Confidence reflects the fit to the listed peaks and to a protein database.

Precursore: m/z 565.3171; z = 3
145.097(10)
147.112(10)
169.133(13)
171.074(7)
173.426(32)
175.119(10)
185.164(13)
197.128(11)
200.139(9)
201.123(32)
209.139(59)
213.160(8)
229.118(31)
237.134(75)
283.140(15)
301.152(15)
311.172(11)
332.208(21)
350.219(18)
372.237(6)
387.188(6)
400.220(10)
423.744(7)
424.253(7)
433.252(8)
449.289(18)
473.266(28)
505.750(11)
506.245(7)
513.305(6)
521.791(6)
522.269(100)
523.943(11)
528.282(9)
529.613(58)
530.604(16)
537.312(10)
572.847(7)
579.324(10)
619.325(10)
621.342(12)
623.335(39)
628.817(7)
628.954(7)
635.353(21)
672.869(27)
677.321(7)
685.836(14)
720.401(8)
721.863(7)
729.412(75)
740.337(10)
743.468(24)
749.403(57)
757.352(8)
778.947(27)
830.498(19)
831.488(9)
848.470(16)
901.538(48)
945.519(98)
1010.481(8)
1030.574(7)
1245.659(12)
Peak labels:
175.119,y1
522.269,y4
635.353,y5
749.403,y6
848.470,y7
945.519,y8
473.266,y8²⁺
537.312,y9²⁺
1245.659,y11
623.335,y11²⁺
672.869,y12²⁺
729.412,y13²⁺
778.947,y14²⁺
237.134,b2
350.219,b3
449.289,b4
621.342,b6
311.172,b6²⁺
423.744,b8²⁺
720.401,y13-H2O²⁺
332.208,b3-H2O
521.791,b10-NH3²⁺
209.139,a2
169.133,internal-PV-CO
185.164,internal-VL-CO
197.128,internal-PV
213.160,internal-VL
301.152,internal-N(deam)GK
400.220,internal-VN(deam)GK
Peptide call: HVLVN(deam)GKPVNIPSYR
P(correct): 95%
Theoretical neutral mass: 1692.9311 Da; Intensity explained: 63%; Backbone bonds with an ion: 11 of 14; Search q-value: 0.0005

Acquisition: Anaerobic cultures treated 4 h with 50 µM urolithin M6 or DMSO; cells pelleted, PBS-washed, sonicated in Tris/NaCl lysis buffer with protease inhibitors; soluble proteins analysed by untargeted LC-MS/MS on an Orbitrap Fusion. Sample conditions: material: cell lysate; treatment: vehicle (DMSO); time: 4 h. Proteolysis was carried out with trypsin. For these measurements the instrument was Orbitrap Fusion.